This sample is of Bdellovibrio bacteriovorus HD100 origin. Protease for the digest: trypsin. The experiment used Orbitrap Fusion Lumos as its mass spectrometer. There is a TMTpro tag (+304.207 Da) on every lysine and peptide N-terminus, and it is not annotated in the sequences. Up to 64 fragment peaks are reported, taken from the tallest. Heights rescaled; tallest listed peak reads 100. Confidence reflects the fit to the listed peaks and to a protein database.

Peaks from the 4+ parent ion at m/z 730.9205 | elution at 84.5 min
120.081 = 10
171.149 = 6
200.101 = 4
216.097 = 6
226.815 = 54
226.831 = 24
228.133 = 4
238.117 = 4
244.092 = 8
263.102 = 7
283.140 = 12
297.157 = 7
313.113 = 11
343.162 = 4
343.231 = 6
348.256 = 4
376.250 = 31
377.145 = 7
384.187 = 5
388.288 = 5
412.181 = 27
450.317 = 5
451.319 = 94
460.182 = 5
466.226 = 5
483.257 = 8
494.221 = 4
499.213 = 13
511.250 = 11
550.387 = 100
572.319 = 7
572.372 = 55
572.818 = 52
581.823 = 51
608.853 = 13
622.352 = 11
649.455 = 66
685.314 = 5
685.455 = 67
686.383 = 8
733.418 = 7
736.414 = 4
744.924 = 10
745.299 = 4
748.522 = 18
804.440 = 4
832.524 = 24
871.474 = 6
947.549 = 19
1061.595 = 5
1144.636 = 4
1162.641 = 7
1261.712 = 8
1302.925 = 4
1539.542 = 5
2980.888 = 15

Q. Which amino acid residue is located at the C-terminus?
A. K (lysine).

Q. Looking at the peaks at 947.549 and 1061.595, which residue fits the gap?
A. It works out to 114.046, which fits asparagine (N) (residue mass 114.043).

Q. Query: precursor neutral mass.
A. Using (m/z − 1.00728) × 4, the mass is 2919.653 Da.

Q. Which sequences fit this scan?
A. APVIFDNTVQVSVSPANEVVVK
Assignment confidence: almost certain, 99%

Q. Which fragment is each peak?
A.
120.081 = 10 [Imm-F]
171.149 = 6 [unknown]
200.101 = 4 [unknown]
216.097 = 6 [internal-NT]
226.815 = 54 [unknown]
226.831 = 24 [unknown]
228.133 = 4 [internal-VQ]
238.117 = 4 [unknown]
244.092 = 8 [internal-NE]
263.102 = 7 [internal-FD]
283.140 = 12 [internal-PAN]
297.157 = 7 [unknown]
313.113 = 11 [unknown]
343.162 = 4 [internal-NEV]
343.231 = 6 [unknown]
348.256 = 4 [a1]
376.250 = 31 [b1]
377.145 = 7 [internal-FDN]
384.187 = 5 [unknown]
388.288 = 5 [unknown]
412.181 = 27 [internal-PANE]
450.317 = 5 [unknown]
451.319 = 94 [y1]
460.182 = 5 [unknown]
466.226 = 5 [unknown]
483.257 = 8 [unknown]
494.221 = 4 [unknown]
499.213 = 13 [unknown]
511.250 = 11 [internal-PANEV]
550.387 = 100 [y2]
572.319 = 7 [unknown]
572.372 = 55 [b3]
572.818 = 52 [unknown]
581.823 = 51 [unknown]
608.853 = 13 [unknown]
622.352 = 11 [unknown]
649.455 = 66 [y3]
685.314 = 5 [unknown]
685.455 = 67 [b4]
686.383 = 8 [unknown]
733.418 = 7 [unknown]
736.414 = 4 [unknown]
744.924 = 10 [unknown]
745.299 = 4 [unknown]
748.522 = 18 [y4]
804.440 = 4 [unknown]
832.524 = 24 [b5]
871.474 = 6 [unknown]
947.549 = 19 [b6]
1061.595 = 5 [b7]
1144.636 = 4 [b8-H2O]
1162.641 = 7 [b8]
1261.712 = 8 [b9]
1302.925 = 4 [unknown]
1539.542 = 5 [unknown]
2980.888 = 15 [unknown]

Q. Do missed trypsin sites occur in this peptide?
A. Count: 0.